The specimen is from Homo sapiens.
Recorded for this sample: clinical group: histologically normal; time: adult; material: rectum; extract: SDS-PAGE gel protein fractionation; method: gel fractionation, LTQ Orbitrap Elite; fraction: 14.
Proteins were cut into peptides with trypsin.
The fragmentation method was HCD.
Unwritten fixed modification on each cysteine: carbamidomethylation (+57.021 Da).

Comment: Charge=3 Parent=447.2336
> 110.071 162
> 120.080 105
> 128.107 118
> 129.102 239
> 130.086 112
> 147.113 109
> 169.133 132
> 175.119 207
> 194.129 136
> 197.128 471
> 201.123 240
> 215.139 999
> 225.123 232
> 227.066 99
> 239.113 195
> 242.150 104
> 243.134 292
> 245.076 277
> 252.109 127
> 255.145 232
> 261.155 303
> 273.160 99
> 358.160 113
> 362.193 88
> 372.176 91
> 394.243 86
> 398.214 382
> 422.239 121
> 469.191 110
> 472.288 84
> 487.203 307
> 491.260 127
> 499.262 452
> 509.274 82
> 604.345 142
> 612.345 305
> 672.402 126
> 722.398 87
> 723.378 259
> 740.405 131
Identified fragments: y_1 +K at 147.113 | y_2 +N at 261.155 | y_3 +H at 398.214 | y_4 +T at 499.262 | y_5 +L at 612.345 | y_6 +Q at 740.405 | b_2 +(+42.01)-SL at 243.134 | b_3 +E at 372.176 | b_4 +D at 487.203 | y_1-18 at 129.102 | y_1-17 at 130.086 | y_6-18 at 722.398 | y_6-17 at 723.378 | y_6-17(2+) at 362.193 | b_2-18 at 225.123 | b_4-18 at 469.191 | a_2 at 215.139 | internal ED-18 at 227.066 | internal TH at 239.113 | internal LQ at 242.150 | internal ED at 245.076 | internal HN at 252.109 | internal LED at 358.160 | imm(H) at 110.071
Candidates, best first:
#1 (+42.01)-SLEDLQLTHNK [secure]
Modified residues: acetylation on the N-terminus
Monoisotopic mass: 1338.6779 Da
Error: +0.8 ppm
Matched intensity: 69%
Backbone bonds with an ion: 9 of 10
Source protein: Lumican (LUM, P51884)
Residues: 138-148
Precursor neutral mass: 1338.679 Da
Residues the ladder does not order: S1-L2